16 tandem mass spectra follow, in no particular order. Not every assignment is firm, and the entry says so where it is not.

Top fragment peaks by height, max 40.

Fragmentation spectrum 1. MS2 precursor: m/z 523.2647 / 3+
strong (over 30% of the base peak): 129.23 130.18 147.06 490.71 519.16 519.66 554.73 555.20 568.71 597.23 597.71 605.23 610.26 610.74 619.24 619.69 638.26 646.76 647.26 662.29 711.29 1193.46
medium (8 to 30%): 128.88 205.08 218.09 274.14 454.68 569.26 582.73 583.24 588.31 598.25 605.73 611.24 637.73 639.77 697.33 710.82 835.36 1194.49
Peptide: YEVM(ox)AQKNLQEAK
Estimated probability: 0.65
Observed mass: 1566.772 Da
Explained peaks:
m/z 610.26: b5
m/z 711.29: b12(2+)
m/z 147.06: y1
m/z 490.71: b8(2+)
m/z 129.23: y1-H2O
m/z 638.26: y11(2+)
m/z 588.31: y5
m/z 218.09: y2

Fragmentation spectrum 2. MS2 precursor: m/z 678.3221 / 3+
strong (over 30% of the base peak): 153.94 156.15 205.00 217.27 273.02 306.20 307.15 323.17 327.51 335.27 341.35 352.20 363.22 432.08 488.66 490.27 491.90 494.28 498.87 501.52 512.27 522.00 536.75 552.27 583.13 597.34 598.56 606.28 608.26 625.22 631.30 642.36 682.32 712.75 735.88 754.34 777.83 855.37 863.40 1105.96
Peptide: not identified
Observed mass: 2031.944 Da

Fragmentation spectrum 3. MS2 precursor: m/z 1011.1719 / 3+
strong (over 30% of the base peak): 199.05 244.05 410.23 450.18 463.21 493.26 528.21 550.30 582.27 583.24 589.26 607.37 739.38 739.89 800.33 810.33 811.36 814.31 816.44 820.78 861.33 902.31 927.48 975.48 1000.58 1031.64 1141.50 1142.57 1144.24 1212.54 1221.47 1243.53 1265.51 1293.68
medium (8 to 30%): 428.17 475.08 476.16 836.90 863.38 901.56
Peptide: no confident match
Observed mass: 3030.494 Da

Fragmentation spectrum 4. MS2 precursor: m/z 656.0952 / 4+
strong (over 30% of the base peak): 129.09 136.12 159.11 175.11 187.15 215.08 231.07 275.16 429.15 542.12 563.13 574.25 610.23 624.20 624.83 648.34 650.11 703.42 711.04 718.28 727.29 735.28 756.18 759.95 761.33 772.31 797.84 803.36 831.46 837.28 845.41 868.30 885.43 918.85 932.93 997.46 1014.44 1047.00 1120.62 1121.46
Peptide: no confident match
Observed mass: 2620.352 Da

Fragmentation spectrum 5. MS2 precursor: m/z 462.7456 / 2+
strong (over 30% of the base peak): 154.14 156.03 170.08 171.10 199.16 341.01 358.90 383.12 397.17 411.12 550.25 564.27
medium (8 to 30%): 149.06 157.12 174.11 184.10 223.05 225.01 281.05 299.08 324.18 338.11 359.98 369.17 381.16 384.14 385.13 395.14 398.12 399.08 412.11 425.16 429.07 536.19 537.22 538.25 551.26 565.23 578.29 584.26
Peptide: unidentified
Observed mass: 923.477 Da

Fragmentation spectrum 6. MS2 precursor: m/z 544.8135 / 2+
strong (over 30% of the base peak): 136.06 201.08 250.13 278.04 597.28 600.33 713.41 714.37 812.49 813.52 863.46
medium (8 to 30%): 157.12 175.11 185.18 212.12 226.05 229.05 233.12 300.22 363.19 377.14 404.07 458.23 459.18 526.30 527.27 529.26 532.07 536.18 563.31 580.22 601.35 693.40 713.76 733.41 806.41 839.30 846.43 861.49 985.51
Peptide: no confident match
Observed mass: 1087.612 Da

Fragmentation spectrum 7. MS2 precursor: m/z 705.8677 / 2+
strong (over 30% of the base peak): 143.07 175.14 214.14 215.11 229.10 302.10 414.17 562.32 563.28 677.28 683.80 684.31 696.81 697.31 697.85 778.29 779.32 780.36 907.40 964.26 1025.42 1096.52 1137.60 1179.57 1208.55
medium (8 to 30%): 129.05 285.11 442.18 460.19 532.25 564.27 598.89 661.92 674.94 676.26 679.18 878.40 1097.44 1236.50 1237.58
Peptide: ELFGRFVNWSR
Estimated probability: 0.35
Observed mass: 1409.721 Da
Explained peaks:
m/z 697.31: parent-H2O(2+)
m/z 562.32: y4
m/z 175.14: y1
m/z 964.26: y7
m/z 1236.50: b10

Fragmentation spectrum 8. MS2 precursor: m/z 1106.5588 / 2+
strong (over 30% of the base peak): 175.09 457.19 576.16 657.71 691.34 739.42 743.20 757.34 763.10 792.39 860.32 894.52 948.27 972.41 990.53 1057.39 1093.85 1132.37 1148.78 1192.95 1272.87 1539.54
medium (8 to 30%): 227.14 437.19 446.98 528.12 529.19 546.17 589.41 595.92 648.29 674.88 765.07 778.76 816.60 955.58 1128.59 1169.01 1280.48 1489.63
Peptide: unknown
Observed mass: 2211.103 Da

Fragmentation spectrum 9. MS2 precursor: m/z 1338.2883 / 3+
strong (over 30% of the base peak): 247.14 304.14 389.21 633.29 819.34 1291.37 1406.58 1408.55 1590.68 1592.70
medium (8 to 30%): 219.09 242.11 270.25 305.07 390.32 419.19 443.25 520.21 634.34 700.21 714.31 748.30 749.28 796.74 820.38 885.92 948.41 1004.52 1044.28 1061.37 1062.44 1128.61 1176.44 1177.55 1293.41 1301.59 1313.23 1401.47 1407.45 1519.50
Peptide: unassigned
Observed mass: 4011.843 Da

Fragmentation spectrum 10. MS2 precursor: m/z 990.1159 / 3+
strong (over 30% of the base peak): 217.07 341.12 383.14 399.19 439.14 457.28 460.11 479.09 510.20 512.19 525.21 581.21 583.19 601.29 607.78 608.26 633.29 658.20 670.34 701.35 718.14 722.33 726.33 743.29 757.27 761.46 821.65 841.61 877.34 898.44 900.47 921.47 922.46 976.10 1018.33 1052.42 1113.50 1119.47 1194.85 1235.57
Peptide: unidentified
Observed mass: 2967.326 Da

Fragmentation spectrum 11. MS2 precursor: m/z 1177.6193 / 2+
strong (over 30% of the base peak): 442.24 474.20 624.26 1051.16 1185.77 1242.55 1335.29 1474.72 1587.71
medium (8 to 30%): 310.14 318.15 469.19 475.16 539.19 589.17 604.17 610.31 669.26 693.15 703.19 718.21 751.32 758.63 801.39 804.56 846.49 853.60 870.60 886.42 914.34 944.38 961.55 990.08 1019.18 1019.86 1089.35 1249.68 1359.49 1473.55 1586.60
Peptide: none found
Observed mass: 2353.224 Da

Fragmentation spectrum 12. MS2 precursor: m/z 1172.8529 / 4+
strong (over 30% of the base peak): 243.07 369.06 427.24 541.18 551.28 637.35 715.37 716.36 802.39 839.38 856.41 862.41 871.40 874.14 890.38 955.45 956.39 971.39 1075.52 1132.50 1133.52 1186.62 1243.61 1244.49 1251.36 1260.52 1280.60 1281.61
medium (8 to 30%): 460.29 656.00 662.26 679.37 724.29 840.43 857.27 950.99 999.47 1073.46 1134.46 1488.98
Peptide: unidentified
Observed mass: 4687.382 Da

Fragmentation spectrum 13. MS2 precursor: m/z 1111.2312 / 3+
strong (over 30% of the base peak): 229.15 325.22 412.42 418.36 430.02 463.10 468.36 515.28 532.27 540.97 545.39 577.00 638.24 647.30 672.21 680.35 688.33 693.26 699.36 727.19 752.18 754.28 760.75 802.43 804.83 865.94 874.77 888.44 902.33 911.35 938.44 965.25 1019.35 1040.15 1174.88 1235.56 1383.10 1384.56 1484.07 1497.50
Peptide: unassigned
Observed mass: 3330.672 Da

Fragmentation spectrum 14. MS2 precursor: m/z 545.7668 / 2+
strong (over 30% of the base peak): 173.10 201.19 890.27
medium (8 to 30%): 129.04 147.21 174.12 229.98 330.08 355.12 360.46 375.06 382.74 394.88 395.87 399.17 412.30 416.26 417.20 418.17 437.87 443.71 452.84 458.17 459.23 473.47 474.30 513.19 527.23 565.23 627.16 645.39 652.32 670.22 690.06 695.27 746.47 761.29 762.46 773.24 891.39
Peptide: TVEGDDIDVK
Estimated probability: 0.70
Observed mass: 1089.519 Da
Explained peaks:
m/z 173.10: a2
m/z 201.19: b2
m/z 890.27: y8
m/z 129.04: y1-H2O
m/z 761.29: y7
m/z 891.39: y8 M+1
m/z 474.30: y4
m/z 762.46: y7 M+1
m/z 147.21: y1
m/z 330.08: b3

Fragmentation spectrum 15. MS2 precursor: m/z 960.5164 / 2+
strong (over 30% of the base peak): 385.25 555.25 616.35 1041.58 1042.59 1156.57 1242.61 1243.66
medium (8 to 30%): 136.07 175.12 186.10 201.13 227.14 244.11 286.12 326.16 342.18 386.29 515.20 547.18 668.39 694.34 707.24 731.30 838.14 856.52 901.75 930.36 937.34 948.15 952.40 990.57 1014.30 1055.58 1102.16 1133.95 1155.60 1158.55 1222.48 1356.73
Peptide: SNSEFISNPYIIGIPIR
Estimated probability: 0.90
Calculated mass: 1919.0153 Da
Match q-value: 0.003
Organism: Trichodesmium erythraeum
Observed mass: 1919.018 Da
Explained peaks:
m/z 1041.58: y9
m/z 1242.61: y11
m/z 1243.66: y11 M+1
m/z 385.25: y3
m/z 555.25: y5
m/z 1042.59: y9 M+1
m/z 547.18: b5-H2O
m/z 1155.60: y10
m/z 175.12: y1
m/z 668.39: y6
m/z 136.07: immonium Y

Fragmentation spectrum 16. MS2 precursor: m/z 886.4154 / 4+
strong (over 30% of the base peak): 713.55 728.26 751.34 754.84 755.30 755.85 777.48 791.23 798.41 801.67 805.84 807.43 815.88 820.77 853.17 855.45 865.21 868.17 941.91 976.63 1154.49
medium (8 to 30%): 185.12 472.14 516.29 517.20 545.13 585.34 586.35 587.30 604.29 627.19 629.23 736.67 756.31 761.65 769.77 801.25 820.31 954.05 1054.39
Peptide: unknown
Observed mass: 3541.632 Da

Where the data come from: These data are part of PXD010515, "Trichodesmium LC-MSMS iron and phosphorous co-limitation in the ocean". Source organism: Trichodesmium erythraeum IMS101. The sample: strain: IMS101. The proteins had been digested by trypsin. Instrument used: Orbitrap Fusion. Fragments were measured at unit resolution, so match them within 0.5 m/z.